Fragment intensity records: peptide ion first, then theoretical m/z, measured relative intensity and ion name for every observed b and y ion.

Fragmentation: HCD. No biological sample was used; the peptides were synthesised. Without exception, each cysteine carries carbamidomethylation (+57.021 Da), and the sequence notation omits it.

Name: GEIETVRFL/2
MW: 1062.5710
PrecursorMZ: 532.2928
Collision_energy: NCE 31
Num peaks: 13
132.102 6 y1
187.071 26 b2
279.170 4 y2
300.155 8 b3
429.198 2 b4
435.271 14 y3
439.261 2 y7^2+
534.340 17 y4
635.388 69 y5
764.430 100 y6
785.415 5 b7
877.514 32 y7
932.484 4 b8

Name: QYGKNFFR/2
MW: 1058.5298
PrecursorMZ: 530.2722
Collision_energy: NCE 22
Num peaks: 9
175.119 11 y1
292.129 22 b2
322.187 10 y2
384.711 12 y6^2+
466.243 23 y7^2+
469.256 12 y3
583.299 43 y4
768.415 100 y6
931.478 10 y7

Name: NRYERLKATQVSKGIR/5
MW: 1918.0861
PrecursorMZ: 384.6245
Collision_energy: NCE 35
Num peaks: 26
144.605 3 y2^2+
173.116 1 y3^2+
175.119 59 y1
237.163 4 y4^2+
263.164 1 y7^3+
271.151 4 b2
280.679 8 y5^2+
288.203 17 y2
330.214 5 y6^2+
344.530 5 b8^3+
345.224 100 y3
360.183 23 b5^2+
378.212 5 b9^3+
416.725 14 b6^2+
420.898 2 b10^3+
444.767 2 y8^2+
473.319 17 y4
480.285 3 y9^2+
480.772 26 b7^2+
516.291 4 b8^2+
560.352 35 y5
563.257 4 b4
566.815 7 b9^2+
630.844 16 b10^2+
659.420 9 y6
832.442 2 b6

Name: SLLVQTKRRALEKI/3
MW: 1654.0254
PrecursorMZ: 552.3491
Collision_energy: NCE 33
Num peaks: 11
132.102 4 y1
201.123 16 b2
260.197 1 y2
314.207 3 b3
557.856 1 y9^2+
621.886 10 y10^2+
671.420 45 y11^2+
698.425 4 b12^2+
727.962 100 y12^2+
762.473 18 b13^2+
784.504 4 y13^2+

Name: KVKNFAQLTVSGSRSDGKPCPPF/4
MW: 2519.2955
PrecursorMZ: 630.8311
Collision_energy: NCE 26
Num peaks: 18
166.086 29 y1
344.711 10 b6^2+
360.192 29 y3
408.740 14 b7^2+
465.282 19 b8^2+
515.806 14 b9^2+
565.340 10 b10^2+
652.806 29 y12^2+
688.414 5 b6
696.322 95 y13^2+
745.856 67 y14^2+
765.051 10 y21^3+
796.380 100 y15^2+
798.074 10 y22^3+
816.473 10 b7
852.922 43 y16^2+
916.952 24 y17^2+
929.557 5 b8

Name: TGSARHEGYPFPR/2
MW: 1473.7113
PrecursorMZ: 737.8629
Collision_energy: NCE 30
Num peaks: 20
175.119 27 y1
272.172 26 y2
473.247 40 b5
480.220 22 b9^2+
501.743 6 y8^2+
516.293 33 y4
528.747 8 b10^2+
579.794 14 y9^2+
602.281 18 b11^2+
615.312 23 y10^2+
650.807 10 b12^2+
687.339 9 y12^2+
736.378 100 y6
739.348 64 b7
796.370 9 b8
865.420 10 y7
959.433 53 b9
1002.479 61 y8
1203.554 45 b11
1300.607 9 b12